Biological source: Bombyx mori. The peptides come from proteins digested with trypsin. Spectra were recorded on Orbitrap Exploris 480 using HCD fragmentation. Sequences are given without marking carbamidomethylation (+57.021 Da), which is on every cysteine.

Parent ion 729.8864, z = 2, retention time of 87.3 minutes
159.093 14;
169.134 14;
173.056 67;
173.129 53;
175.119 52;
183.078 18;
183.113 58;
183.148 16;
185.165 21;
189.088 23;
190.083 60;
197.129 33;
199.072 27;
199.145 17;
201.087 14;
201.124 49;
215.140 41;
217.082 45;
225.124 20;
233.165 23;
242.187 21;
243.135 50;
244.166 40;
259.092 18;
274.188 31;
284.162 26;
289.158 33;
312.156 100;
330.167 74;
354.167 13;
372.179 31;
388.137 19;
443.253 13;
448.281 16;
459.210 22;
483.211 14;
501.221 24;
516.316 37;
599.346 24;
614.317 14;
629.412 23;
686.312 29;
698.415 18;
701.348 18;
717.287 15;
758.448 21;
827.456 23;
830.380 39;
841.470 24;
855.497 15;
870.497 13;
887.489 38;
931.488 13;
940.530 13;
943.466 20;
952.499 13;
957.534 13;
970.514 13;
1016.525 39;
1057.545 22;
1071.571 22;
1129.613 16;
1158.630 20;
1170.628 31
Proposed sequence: ISELEEELKVVGN
Conf.: 99%
PTMs: none | Error: -2.1 ppm | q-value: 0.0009 | Measured neutral mass: 1457.758 Da | Peptide ends: one end was not made by the enzyme
Marked peaks:
y2 +GN: 190.083
y5 +KVV: 516.316
y7 +EL: 758.448
y8 +E: 887.489
y9 +E: 1016.525
y10 +L: 1129.613
b2 +IS: 201.124
b3 +E: 330.167
b4 +L: 443.253
b7 +EEE: 830.380
b8 +L: 943.466
b9 +K: 1071.571
b10 +V: 1170.628
y2-17: 173.056
b2-18: 183.113
b3-18: 312.156
a2: 173.129
int(SE-28): 189.088
int(SE-18): 199.072
int(VV): 199.145
int(EL-28): 215.140
int(SE): 217.082
int(EL-18): 225.124
int(LK): 242.187
int(EL): 243.135
int(EE): 259.092
int(ELE-18): 354.167
int(ELE): 372.179
int(EEE): 388.137
int(SELE): 459.210
int(ELEE): 501.221